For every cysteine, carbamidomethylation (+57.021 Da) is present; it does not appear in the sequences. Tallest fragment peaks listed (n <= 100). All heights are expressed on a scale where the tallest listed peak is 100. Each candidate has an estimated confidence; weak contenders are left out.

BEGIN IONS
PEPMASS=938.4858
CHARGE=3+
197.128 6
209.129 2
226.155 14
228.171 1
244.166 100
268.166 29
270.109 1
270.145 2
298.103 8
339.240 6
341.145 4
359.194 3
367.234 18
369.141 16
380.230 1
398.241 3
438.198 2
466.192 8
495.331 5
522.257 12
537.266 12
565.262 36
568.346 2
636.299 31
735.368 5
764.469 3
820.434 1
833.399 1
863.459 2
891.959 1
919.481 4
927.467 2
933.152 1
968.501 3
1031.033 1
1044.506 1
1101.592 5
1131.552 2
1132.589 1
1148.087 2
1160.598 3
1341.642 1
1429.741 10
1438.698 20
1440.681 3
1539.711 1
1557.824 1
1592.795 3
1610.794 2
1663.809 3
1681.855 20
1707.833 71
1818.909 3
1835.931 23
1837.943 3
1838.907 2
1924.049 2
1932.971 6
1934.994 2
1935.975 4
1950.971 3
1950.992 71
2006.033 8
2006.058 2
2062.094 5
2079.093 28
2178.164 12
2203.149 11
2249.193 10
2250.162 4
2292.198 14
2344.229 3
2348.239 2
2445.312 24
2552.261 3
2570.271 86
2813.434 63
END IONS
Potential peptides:
1. [-17.0265]-QDAAPVAVKPATPPAERPAIVNDYDPK (confidence 99%)
Modified residues: cyclisation to pyroglutamate on the N-terminus
Elemental formula: C126H197N33O40
Calculated monoisotopic mass: 2812.4396 Da
Error: -1.4 ppm
Share of listed intensity explained: 77%
Bonds covered: 14 of 26
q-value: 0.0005
Precursor neutral mass: 2812.436 Da
Assignments: 197.128 is int(PV), 226.155 is y2-H2O, 228.171 is int(VK), 244.166 is y2, 268.166 is int(APV), 270.109 is a3, 270.145 is int(PAT), 298.103 is b3, 341.145 is a4, 359.194 is y3, 367.234 is int(PVAV), 369.141 is b4, 398.241 is int(KPAT), 438.198 is a5, 466.192 is b5, 495.331 is int(PVAVK), 522.257 is y4, 537.266 is a6, 565.262 is b6, 636.299 is b7, 735.368 is b8, 863.459 is b9, 891.959 is y16 2+, 927.467 is y17 2+, 1031.033 is y19-H2O 2+, 1131.552 is y10, 1132.589 is b12, 1681.855 is y15, 1835.931 is y17-H2O, 1932.971 is y18-H2O, 1950.992 is y18, 2079.093 is y19, 2178.164 is y20, 2249.193 is y21, 2292.198 is b23, 2348.239 is y22, 2445.312 is y23, 2552.261 is b25-H2O, 2570.271 is b25, 2813.434 is parent

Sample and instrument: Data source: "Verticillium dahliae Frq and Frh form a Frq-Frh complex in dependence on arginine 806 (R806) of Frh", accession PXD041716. This sample is of Verticillium dahliae JR2 origin. The sample: strain: JR2; material: mycelium; medium: simulated xylem medium; time: 2 days; extract: GFP pull-down eluate. Proteins were proteolysed with trypsin. Spectrometer: Q Exactive HF. Fragments with a clear isotope pattern were recalculated as singly charged ions.